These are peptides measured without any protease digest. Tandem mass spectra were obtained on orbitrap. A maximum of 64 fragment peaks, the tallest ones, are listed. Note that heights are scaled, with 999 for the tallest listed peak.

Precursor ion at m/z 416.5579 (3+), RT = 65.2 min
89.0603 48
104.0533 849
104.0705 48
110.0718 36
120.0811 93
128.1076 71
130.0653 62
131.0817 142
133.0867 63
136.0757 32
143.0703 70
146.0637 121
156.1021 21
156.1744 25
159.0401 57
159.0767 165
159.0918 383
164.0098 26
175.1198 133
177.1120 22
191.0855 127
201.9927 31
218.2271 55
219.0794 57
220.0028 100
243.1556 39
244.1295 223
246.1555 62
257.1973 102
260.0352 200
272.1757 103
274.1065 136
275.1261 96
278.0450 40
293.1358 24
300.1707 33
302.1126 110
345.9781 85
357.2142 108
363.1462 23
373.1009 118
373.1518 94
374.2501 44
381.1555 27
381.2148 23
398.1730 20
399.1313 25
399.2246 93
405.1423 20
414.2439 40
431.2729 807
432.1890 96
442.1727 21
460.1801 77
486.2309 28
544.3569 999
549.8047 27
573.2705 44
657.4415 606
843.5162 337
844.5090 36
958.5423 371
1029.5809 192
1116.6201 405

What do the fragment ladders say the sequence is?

Precursor m/z 416.5579, charge 3+, neutral mass 1246.652 Da.

Beginning at water plus a proton (19.018), read the y ions from the C-terminus:
y1 175.1198: +156.1020 = R
y2 246.1555: +71.0357 = A
y3 374.2501: +128.0946 = K
y4 431.2729: +57.0228 = G
y5 544.3569: +113.0840 = L/I
y6 657.4415: +113.0846 = L/I
y7 843.5162: +186.0747 = W
y8 958.5423: +115.0261 = D
y9 1029.5809: +71.0386 = A
y10 1116.6201: +87.0392 = S
Between the last y ion and the whole peptide (MH+): 131.04 = M

The b series is read from the N-terminus and starts from a proton (1.007):
b2 219.0794: +218.0721 = a gap consistent with A + M(+15.99), or M + S
b ion 405.1423: +186.0629 = a gap consistent with W, or A + D, or E + G

Match: MSADWLIGKAR, calculated mass 1246.649 Da. The mass differences alone cannot distinguish L from I.

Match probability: 99%
Fragment annotation: 104.0533 M immonium, 131.0817 internal-SA-CO, 159.0767 internal-SA, 159.0918 W immonium, 175.1198 y1, 191.0855 a2, 219.0794 b2, 246.1555 y2, 272.1757 internal-WL-CO, 300.1707 internal-WL, 302.1126 internal-DW, 373.1518 internal-ADW, 374.2501 y3, 405.1423 b4, 414.2439 y4-NH3, 431.2729 y4, 460.1801 internal-SADW, 486.2309 internal-ADWL, 544.3569 y5, 549.8047 y10-H2O²⁺, 657.4415 y6, 843.5162 y7, 958.5423 y8, 1029.5809 y9, 1116.6201 y10